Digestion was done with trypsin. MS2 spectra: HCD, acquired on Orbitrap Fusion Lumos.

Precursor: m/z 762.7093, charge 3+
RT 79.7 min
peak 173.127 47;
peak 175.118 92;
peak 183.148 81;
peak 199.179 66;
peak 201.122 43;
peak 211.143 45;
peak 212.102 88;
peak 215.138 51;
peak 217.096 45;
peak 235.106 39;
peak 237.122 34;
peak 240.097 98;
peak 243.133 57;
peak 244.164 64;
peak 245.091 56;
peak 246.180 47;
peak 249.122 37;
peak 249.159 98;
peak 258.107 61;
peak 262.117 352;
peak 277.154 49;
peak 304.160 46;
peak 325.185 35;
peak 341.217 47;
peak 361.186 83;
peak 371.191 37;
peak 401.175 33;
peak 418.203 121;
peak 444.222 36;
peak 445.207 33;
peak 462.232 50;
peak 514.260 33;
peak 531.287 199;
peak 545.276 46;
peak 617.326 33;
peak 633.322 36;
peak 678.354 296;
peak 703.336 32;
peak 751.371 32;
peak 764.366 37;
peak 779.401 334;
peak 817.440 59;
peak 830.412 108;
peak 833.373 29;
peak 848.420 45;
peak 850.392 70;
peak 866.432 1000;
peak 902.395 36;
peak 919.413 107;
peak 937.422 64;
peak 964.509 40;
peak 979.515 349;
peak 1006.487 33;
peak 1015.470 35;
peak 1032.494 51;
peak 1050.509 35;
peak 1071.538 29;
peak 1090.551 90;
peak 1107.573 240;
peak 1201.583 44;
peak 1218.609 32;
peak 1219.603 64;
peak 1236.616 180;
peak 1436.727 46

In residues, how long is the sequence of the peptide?
It has 20 residues.

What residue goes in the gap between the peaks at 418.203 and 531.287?
Between the peaks lies a gap of 113.084, matching leucine or isoleucine (L/I), for which the residue mass is 113.084.

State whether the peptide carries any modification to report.
Yep: deamidation on Q8.

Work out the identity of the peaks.
175.12 is y1 +R; 304.16 is y2 +E; 418.20 is y3 +N; 531.29 is y4 +L; 678.35 is y5 +F; 779.40 is y6 +T; 866.43 is y7 +S; 979.52 is y8 +L; 1107.57 is y9 +Q; 1236.62 is y10 +E; 1436.73 is y12 +SI; 262.12 is b2 +FN; 361.19 is b3 +V; 462.23 is b4 +T; 850.39 is b8; 937.42 is b9 +S; 1050.51 is b10 +I; 401.18 is y3-NH3; 514.26 is y4-NH3; 848.42 is y7-H2O; 1090.55 is y9-NH3; 1218.61 is y10-H2O; 245.09 is b2-NH3; 444.22 is b4-H2O; 445.21 is b4-NH3; 703.34 is b7-H2O; 919.41 is b9-H2O; 1032.49 is b10-H2O; 173.13 is internal VT-CO; 201.12 is internal VT; 215.14 is internal IE-CO; 240.10 is internal EQ-H2O; 243.13 is internal IE; 249.12 is internal TF; 258.11 is internal EQ; 371.19 is internal IEQ

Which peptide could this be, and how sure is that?
1. FNVTTSAQ[+0.9840]SIEQLSTFLNER, probability 98%

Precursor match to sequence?
The theoretical m/z is 762.7131, which gives an error of -5.0 ppm.

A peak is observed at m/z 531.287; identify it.
The peak at m/z 531.287 is the ion y4, which here means the last 4 residues (LNER), charge 1+.

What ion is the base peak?
Ion y7 is the peak at m/z 866.432: the last 7 residues (STFLNER), charge 1+.

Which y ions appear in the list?
y1, y2, y3, y4, y5, y6, y7, y8, y9, y10 and y12.